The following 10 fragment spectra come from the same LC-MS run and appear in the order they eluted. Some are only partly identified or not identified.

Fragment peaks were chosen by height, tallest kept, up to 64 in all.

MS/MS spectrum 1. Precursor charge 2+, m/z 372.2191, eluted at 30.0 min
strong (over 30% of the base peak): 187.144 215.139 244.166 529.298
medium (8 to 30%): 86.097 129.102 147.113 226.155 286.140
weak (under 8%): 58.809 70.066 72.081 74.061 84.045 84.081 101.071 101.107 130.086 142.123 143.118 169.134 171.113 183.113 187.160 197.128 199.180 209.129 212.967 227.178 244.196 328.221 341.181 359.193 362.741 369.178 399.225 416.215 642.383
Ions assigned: 187.144 a2 | 244.166 y2 | 215.139 b2 | 529.298 y5 | 86.097 immonium L/I | 226.155 y2-H2O | 286.140 internal LGD | 129.102 y1-H2O | 147.113 y1 | 74.061 a1 | 416.215 y4 | 84.081 immonium K-NH3 | 70.066 immonium P | 143.118 internal LG-CO | 199.180 internal LL-CO | 101.107 immonium K | 642.383 y6 | 171.113 internal LG | 399.225 internal LLGD | 197.128 b2-H2O | 130.086 y1-NH3 | 328.221 b3 | 359.193 y3 | 341.181 y3-H2O | 227.178 internal LL
First choice: TLLGDPK
Confidence in the match: very high, 99%
Alternative assignments: n/a
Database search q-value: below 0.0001

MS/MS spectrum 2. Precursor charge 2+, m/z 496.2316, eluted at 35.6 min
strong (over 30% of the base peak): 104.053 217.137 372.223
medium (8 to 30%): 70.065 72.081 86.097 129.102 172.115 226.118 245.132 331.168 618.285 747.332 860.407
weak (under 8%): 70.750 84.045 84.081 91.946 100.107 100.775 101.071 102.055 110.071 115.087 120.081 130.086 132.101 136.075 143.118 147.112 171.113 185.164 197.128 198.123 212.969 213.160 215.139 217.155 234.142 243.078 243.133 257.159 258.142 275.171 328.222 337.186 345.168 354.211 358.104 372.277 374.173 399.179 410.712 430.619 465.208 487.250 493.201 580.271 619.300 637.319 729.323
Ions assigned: 217.137 a2 | 372.223 y3 | 104.053 immonium M | 86.097 immonium L/I | 747.332 y6 | 245.132 b2 | 226.118 internal PQ | 618.285 y5 | 70.065 immonium P | 129.102 y1-H2O | 147.112 y1 | 729.323 y6-H2O | 374.173 b3 | 84.081 immonium K-NH3 | 243.133 internal LE | 130.086 y1-NH3 | 487.250 y4 | 215.139 internal LE-CO | 102.055 immonium E | 354.211 y3-H2O | 84.045 immonium E-H2O | 275.171 y2 | 198.123 internal PQ-CO | 258.142 y2-NH3 | 101.071 immonium Q | 257.159 y2-H2O
First choice: MLEMDPQK
Confidence in the match: very high, 99%
Alternative assignments: n/a
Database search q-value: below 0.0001

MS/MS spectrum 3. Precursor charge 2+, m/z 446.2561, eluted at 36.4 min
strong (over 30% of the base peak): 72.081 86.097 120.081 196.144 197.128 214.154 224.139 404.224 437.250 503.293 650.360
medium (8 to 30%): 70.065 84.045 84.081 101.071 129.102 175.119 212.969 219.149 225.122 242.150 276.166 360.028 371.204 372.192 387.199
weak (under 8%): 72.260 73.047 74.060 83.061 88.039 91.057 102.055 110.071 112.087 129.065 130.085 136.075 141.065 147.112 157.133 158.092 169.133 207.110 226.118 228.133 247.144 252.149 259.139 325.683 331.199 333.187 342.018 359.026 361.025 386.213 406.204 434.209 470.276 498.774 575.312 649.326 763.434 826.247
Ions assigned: 120.081 immonium F | 650.360 y5 | 437.250 precursor-H2O++ | 404.224 y3 | 86.097 immonium L/I | 503.293 y4 | 214.154 a2 | 72.081 immonium V | 224.139 b2-H2O | 219.149 internal FV-CO | 276.166 y2 | 175.119 y1 | 101.071 a1 | 84.045 immonium Q-NH3 | 242.150 b2 | 387.199 y3-NH3 | 372.192 b3-NH3 | 225.122 b2-NH3 | 371.204 b3-H2O | 386.213 y3-H2O | 158.092 y1-NH3 | 247.144 internal FV | 259.139 y2-NH3 | 325.683 y5++ | 74.060 immonium T | 228.133 internal VQ | 252.149 y4++ | 112.087 immonium R-NH3 | 470.276 b4-H2O
First choice: QLFVQTR
Confidence in the match: very high, 99%
Alternative assignments: n/a
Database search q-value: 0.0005

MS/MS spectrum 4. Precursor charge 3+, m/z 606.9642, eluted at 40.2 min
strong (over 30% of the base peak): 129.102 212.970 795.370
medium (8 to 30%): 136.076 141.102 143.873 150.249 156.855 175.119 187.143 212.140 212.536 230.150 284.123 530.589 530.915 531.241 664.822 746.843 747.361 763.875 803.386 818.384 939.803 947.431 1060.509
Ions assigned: 795.370 y14++ | 747.361 y6 | 230.150 b2 | 818.384 y7 | 136.076 immonium Y | 746.843 y13++ | 947.431 y8 | 212.140 b2-H2O | 1060.509 y9 | 284.123 internal PAD | 175.119 y1
First choice: TKPADM(+15.99)VIEAYSHGQR
Confidence in the match: high, 90%
Alternative assignments: n/a
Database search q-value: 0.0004

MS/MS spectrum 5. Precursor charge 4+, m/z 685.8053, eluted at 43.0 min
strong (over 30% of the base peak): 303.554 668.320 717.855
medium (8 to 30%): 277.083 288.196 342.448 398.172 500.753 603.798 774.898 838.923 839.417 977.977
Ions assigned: 668.320 y12++ | 717.855 y13++ | 603.798 y11++ | 839.417 y15++ M+1 | 277.083 internal EM(+15.99) | 838.923 y15++
First choice: EGEDQTQEM(+15.99)ELVETRPSGDGNFQK
Confidence in the match: low, 60%
Alternative assignments: n/a

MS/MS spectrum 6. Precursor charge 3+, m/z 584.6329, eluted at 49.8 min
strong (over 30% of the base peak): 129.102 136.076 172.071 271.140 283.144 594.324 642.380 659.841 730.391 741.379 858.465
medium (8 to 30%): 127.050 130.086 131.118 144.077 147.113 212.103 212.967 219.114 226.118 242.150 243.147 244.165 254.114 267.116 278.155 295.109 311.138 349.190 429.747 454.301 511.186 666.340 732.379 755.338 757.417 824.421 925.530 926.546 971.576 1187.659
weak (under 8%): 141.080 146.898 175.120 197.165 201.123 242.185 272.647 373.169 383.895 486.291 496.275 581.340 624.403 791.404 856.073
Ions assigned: 129.102 y1-H2O | 136.076 immonium Y | 172.071 b2 | 271.140 b3 | 730.391 y7 | 741.379 y13++ | 594.324 y11++ | 659.841 y12++ | 267.116 internal YM-CO | 147.113 y1 | 349.190 y3 | 254.114 b3-NH3 | 144.077 a2 | 295.109 internal YM | 130.086 y1-NH3 | 732.379 y13-H2O++ | 429.747 y8++ | 511.186 internal YMTD | 226.118 internal PQ | 278.155 y2 | 243.147 a3 | 1187.659 y11 | 971.576 y9 | 486.291 y9++ | 242.185 internal IK
First choice: NGVYMTDIKPQGVAMK
Confidence in the match: very high, 99%
Alternative assignments: n/a
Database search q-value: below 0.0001

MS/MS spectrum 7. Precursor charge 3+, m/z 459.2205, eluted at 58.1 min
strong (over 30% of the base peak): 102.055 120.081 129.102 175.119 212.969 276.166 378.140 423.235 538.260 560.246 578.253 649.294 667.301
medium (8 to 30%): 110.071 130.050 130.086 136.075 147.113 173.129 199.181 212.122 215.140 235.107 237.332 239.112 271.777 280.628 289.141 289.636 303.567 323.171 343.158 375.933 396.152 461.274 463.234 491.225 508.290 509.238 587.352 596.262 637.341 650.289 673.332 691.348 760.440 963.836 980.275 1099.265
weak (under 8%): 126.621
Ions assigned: 538.260 y4 | 102.055 a1 | 423.235 y3 | 667.301 y5 | 578.253 b5-H2O | 120.081 immonium F | 175.119 y1 | 649.294 y5-H2O | 276.166 y2 | 378.140 b3-H2O | 596.262 b5 | 491.225 b4-H2O | 110.071 immonium H | 396.152 b3 | 691.348 b6-H2O | 509.238 b4 | 212.122 y3++ | 289.636 b5-H2O++ | 650.289 y5-NH3
First choice: EEHLSIEDFTR
Confidence in the match: very high, 99%
Alternative assignments: n/a
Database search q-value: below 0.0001

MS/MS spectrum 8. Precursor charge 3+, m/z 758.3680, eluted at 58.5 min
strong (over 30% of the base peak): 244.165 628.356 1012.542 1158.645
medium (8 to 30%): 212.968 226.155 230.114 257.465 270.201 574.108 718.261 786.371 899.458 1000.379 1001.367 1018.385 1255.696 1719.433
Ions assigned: 244.165 y2 | 628.356 y11++ | 1158.645 y10 | 1018.385 b10 | 1255.696 y11 | 230.114 b2 | 1000.379 b10-H2O | 226.155 y2-H2O | 1001.367 b10-NH3
First choice: QTPSDSSEDAPPTTQNFIIPK
Confidence in the match: low, 60%
Alternative assignments: n/a

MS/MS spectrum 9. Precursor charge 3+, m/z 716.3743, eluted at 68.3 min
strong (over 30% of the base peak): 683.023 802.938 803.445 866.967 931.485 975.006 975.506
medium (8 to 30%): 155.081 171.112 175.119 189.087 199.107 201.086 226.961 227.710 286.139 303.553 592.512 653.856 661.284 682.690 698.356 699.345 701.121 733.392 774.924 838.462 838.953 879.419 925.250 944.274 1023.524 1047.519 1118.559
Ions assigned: 975.506 y18++ M+1 | 866.967 y16++ | 975.006 y18++ | 803.445 y14++ M+1 | 931.485 y17++ | 802.938 y14++ | 683.023 y19+++ M+1 | 171.112 a2 | 175.119 y1 | 838.462 y15++ | 199.107 b2 | 682.690 y19+++ | 1023.524 y19++ | 653.856 y11++ | 189.087 internal ST | 286.139 b3
First choice: TPSEGAGLQSTLVFEEIGRR
Confidence in the match: high, 90%
Alternative assignments: n/a
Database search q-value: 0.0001

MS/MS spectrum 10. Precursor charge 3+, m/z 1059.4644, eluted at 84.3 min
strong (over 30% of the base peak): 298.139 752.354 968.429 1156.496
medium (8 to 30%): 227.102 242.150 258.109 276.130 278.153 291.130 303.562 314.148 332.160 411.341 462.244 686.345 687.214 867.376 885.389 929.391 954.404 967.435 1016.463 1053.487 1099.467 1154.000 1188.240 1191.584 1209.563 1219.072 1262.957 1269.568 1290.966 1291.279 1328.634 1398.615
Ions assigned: 1156.496 y10 | 968.429 y8 | 752.354 y6 | 867.376 y7 | 1099.467 y9 | 258.109 internal QE | 1398.615 y12 | 1269.568 y11 | 1154.000 y19++ | 885.389 y15-NH3++ | 332.160 y5-H2O++ | 242.150 internal LQ
First choice: FTLEESYDM(+15.99)EEFLQELGMTDAFEETR
Confidence in the match: high, 90%
Alternative assignments: n/a
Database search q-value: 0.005

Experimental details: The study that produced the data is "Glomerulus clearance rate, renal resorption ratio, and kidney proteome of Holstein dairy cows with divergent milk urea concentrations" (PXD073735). The sample was taken from Bos taurus. Sample conditions: strain: German Holstein; material: kidney cortex and medulla; medium: total mixed ration, 15% crude protein. Proteins were subjected to digestion with trypsin. The mass spectrometer was Q Exactive HF.